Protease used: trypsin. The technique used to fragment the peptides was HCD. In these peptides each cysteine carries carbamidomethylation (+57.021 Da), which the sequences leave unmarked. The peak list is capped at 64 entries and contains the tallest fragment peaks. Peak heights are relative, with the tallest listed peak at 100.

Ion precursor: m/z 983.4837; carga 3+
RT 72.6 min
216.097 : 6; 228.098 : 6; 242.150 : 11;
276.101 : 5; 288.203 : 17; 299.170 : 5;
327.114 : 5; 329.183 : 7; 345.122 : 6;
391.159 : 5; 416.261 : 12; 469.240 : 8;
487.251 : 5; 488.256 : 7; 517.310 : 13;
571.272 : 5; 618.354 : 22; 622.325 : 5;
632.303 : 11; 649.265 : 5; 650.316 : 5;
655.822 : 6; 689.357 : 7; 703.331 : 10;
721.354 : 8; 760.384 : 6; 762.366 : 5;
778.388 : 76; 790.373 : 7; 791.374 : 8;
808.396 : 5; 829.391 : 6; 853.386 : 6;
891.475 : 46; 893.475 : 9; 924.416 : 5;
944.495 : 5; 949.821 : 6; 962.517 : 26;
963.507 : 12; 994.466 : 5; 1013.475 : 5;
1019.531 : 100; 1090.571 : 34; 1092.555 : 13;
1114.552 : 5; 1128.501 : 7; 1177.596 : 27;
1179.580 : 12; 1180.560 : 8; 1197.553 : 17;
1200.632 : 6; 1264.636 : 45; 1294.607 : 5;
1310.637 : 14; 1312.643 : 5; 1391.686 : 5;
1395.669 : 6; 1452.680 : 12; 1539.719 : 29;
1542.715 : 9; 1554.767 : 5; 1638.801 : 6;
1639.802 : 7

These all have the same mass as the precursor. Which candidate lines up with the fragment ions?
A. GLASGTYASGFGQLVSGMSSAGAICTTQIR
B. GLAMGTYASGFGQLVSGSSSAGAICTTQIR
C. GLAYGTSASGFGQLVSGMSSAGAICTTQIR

Option A. The b and y ions that match come to 24 for A, 13 for B and 22 for C.

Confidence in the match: high
Peak labels:
  216.097 ASG internal
  242.150 b3
  276.101 SGM internal
  288.203 y2
  299.170 GQL internal
  329.183 b4
  416.261 y3
  469.240 b6-H2O
  487.251 b6
  517.310 y4
  618.354 y5
  622.325 a7
  632.303 b7-H2O
  650.316 b7
  703.331 b8-H2O
  721.354 b8
  760.384 y6-H2O
  778.388 y6
  790.373 b9-H2O
  808.396 b9
  891.475 y7
  944.495 y8-H2O
  962.517 y8
  994.466 b11-H2O
  1019.531 y9
  1090.571 y10
  1114.552 y22^2+
  1177.596 y11
  1197.553 b13
  1264.636 y12
  1310.637 b14
  1391.686 b15-H2O
  1395.669 y13
  1452.680 y14
  1539.719 y15
  1638.801 y16
  1639.802 y16 iso1